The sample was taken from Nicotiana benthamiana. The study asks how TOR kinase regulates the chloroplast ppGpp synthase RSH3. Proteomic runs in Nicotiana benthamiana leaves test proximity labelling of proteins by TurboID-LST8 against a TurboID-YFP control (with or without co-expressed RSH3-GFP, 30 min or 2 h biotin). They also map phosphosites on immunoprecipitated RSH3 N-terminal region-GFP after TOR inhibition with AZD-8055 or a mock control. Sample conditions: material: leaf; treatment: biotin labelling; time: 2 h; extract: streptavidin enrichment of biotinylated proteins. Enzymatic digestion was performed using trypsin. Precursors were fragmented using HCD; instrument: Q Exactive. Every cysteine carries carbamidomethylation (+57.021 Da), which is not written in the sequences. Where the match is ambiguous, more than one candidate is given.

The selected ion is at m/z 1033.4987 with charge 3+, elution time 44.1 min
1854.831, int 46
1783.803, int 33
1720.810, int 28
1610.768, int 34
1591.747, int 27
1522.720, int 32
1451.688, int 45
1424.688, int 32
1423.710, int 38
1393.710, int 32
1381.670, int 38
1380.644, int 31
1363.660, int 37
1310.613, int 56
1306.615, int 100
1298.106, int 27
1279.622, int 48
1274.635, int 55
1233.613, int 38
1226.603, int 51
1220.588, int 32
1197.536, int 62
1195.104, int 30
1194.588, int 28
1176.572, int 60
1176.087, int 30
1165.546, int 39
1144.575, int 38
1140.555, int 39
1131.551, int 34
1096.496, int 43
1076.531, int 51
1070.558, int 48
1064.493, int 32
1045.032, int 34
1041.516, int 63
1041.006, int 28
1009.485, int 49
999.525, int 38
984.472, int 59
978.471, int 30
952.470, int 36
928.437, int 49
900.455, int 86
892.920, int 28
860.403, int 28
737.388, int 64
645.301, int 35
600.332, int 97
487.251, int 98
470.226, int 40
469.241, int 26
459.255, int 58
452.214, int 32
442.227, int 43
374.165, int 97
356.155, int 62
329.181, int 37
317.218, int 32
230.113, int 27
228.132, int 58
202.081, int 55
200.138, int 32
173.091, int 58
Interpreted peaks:
- 317.22: y3 +GLK
- 600.33: y6 +GPE
- 737.39: y7 +H
- 900.46: y8 +Y
- 999.53: y9 +V
- 1070.56: y10 +A
- 1233.61: y11 +Y
- 1380.64: y12 +M(ox)
- 1451.69: y13 +A
- 1522.72: y14 +A
- 1783.80: y16 +NM(ox)
- 1854.83: y17 +A
- 984.47: y18^2+ +L
- 1041.01: y19^2+ +L
- 1076.53: y20^2+ +A
- 1140.56: y21^2+ +Q
- 1176.09: y22^2+ +A
- 1226.60: y23^2+ +T
- 1306.62: y24^2+ +C
- 173.09: b2 +AT
- 374.17: b4 +SN
- 487.25: b5 +I
- 1131.55: b11
- 442.23: y8-17^2+
- 952.47: y18-64^2+
- 1298.11: y24-17^2+
- 356.16: b4-18
- 469.24: b5-18
- 470.23: b5-17
- 459.26: a5
- 200.14: int. NI-28
- 202.08: int. SN
- 228.13: int. NI
- 1041.52: y19^2+ M+1
Sequence: ATSNICTAQALLANM(ox)AAM(ox)YAVYHGPEGLK
Conf.: high
Other possibilities: n/a
Modifications: oxidation on M15 and oxidation on M18
Elemental formula: C133H212N36O43S3
Monoisotopic mass: 3097.4671 Da
Precursor mass error: +2.3 ppm
Cleavages seen: 21 of 28
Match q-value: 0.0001
Order not fixed by the main ion series: A1-T2, S3-N4, N14-M15, G24-E26, G27-K29